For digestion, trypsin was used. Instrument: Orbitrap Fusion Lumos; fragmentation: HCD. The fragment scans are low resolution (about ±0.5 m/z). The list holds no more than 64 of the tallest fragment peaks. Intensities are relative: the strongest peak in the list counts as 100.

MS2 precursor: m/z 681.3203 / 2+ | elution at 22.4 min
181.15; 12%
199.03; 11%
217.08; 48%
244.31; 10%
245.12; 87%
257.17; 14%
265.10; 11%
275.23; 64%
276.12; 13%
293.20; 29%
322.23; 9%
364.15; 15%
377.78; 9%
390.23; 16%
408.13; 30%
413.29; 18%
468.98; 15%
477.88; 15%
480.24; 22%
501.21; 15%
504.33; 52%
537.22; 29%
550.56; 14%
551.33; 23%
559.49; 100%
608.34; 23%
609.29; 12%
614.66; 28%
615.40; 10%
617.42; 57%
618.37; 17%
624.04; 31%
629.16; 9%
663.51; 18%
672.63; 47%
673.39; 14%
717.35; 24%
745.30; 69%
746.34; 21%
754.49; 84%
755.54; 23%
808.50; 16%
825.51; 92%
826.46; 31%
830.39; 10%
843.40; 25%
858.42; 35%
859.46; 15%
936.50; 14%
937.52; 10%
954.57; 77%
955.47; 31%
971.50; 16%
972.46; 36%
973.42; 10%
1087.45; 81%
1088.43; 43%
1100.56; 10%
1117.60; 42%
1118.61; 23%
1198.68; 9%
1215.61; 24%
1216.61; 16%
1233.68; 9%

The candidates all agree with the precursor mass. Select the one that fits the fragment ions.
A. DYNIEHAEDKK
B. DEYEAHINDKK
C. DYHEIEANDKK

Answer: B
The number of matched b and y ions is 9 for A, 22 for B and 9 for C.

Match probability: 99%
Assignments: 275.23 y2 +KK; 504.33 y4 +ND; 617.42 y5 +I; 754.49 y6 +H; 377.78 y6++; 825.51 y7 +A; 413.29 y7++; 954.57 y8 +E; 1117.60 y9 +Y; 559.49 y9++; 624.04 y10++ +E; 245.12 b2 +DE; 408.13 b3 +Y; 537.22 b4 +E; 608.34 b5 +A; 745.30 b6 +H; 858.42 b7 +I; 972.46 b8 +N; 1087.45 b9 +D; 1215.61 b10 +K; 257.17 y2-H2O; 808.50 y7-NH3; 936.50 y8-H2O; 1100.56 y9-NH3; 217.08 a2; 717.35 a6; 830.39 a7; 390.23 b3-H2O or y3; 477.88 y8++ or b8-H2O++; 672.63 parent-H2O++; 609.29 b5 isotope; 618.37 y5 isotope; 746.34 b6 isotope; 755.54 y6 isotope; 826.46 y7 isotope; 859.46 b7 isotope; 955.47 y8 isotope; 973.42 b8 isotope; 1088.43 b9 isotope; 1118.61 y9 isotope; 1216.61 b10 isotope